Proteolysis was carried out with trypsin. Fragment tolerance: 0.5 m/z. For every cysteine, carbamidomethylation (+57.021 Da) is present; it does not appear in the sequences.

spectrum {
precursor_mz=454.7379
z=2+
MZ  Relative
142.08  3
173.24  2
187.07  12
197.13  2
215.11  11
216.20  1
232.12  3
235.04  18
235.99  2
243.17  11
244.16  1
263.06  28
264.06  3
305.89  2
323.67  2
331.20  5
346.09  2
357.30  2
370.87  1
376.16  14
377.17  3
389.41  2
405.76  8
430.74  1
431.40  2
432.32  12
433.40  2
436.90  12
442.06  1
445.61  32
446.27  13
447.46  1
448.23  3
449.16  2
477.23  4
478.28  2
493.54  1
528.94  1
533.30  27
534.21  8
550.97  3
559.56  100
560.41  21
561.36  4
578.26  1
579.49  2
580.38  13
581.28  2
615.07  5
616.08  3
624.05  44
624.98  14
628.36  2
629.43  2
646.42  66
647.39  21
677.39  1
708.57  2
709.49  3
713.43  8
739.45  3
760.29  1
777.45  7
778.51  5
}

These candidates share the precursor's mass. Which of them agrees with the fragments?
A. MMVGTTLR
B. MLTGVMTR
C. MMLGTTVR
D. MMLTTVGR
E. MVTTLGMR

Answer D: MMLTTVGR.

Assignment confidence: 99%
What each peak is: 646.42 = y6+, 445.61 = precursor-H2O++, 263.06 = b2+, 533.30 = y5+, 647.39 = y6+ 13C, 235.04 = a2+, 376.16 = b3+, 432.32 = y4+, 215.11 = y2-NH3+, 534.21 = y5+ 13C, 777.45 = y7+, 778.51 = y7+ 13C, 331.20 = y3+, 477.23 = b4+, 377.17 = b3+ 13C, 232.12 = y2+, 389.41 = y7++, 323.67 = y6++, 629.43 = y6-NH3+, 433.40 = y4+ 13C, 478.28 = b4+ 13C